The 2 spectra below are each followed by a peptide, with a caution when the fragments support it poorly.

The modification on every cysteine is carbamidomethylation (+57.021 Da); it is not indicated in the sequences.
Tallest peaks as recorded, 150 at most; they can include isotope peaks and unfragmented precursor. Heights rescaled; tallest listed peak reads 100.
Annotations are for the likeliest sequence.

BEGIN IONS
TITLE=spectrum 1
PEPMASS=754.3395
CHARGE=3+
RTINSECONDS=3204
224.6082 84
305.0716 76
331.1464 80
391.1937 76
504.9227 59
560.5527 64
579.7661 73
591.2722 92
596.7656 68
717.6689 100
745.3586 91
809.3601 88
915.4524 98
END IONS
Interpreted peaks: 391.1937 is y3 | 591.2722 is y5 | 809.3601 is y7 | 915.4524 is y9-CH4SO | 331.1464 is int. ACV
Sequence: LSSSACVAFPTCGLAM(ox)AESER with an M+1 precursor
Conf.: 0.60
Neutral mass: 2259.997 Da (M+1 peak)

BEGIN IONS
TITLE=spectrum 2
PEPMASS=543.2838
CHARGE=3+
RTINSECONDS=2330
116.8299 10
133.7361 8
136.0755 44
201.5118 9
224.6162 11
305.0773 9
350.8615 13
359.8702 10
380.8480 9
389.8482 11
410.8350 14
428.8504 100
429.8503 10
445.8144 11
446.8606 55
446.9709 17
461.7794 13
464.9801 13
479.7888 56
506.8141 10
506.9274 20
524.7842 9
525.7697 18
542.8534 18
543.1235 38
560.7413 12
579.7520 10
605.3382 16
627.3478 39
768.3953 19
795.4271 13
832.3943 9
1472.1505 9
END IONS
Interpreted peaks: 832.3943 is y6 | 627.3478 is b6 | 795.4271 is b8 | 605.3382 is y5-CH4SO | 136.0755 is imm Y
Sequence: KAQGLEPAYSFM(ox)IR with an M+1 precursor
Conf.: 0.35
Neutral mass: 1626.830 Da (M+1 peak)

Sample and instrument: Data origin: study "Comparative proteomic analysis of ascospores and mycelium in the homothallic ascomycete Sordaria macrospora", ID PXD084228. Organism(s): Sordaria macrospora. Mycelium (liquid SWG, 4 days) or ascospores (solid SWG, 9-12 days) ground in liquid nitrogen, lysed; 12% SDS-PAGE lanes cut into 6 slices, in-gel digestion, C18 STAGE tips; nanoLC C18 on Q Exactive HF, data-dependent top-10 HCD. Experimental condition: genotype: wild type; medium: SWG medium. Peptides were produced with trypsin as the protease. Fragmentation by HCD; spectra measured on Q Exactive HF.